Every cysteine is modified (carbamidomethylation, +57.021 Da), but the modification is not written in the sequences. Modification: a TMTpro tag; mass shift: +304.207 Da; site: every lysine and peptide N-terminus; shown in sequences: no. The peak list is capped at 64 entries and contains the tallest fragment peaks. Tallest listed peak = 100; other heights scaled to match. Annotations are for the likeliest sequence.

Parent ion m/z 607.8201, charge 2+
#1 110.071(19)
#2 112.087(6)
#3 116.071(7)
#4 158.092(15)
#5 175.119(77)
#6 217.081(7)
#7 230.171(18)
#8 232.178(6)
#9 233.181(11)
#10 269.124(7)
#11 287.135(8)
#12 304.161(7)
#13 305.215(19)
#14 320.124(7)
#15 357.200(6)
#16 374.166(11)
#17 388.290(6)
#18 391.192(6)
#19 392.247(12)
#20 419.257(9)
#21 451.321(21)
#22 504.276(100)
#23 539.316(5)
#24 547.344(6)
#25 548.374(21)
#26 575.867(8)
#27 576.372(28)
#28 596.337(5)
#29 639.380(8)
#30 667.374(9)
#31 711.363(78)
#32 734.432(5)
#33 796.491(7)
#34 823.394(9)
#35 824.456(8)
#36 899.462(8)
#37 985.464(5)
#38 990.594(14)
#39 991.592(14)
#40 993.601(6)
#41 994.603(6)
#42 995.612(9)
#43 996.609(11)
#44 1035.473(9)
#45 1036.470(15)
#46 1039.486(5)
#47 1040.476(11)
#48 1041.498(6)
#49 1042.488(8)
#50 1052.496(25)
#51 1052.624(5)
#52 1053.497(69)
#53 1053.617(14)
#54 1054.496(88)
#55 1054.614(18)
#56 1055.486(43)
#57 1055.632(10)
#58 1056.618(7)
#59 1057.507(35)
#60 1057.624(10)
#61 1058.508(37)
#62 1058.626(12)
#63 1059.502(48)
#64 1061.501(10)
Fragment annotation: y1 +R 175.119, y2 +E 304.161, y3 +S 391.192, y4 +I 504.276, y7 +FGD 823.394, b1 +S 392.247, b2 +F 539.316, b3 +G 596.337, b4 +D 711.363, b5 +I 824.456, y1-17 158.092, y2-17 287.135, y3-17 374.166, internal FGD 320.124, imm(R-17) 112.087, whole tag 305.215
Rank 1: SFGDISER (99%)
PTMs: only the fixed ones | Molecular formula: C46[13C]7H84N12[15N]2O18 | Monoisotopic mass: 1213.6264 Da | Mass error: -0.6 ppm | Bonds covered: 7 of 7 | Measured neutral mass: 1213.626 Da

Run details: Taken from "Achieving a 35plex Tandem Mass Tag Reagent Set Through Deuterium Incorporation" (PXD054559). The sample was sourced from Homo sapiens. The sample: material: cells. Proteins were proteolysed with trypsin. Fragmentation mode: HCD.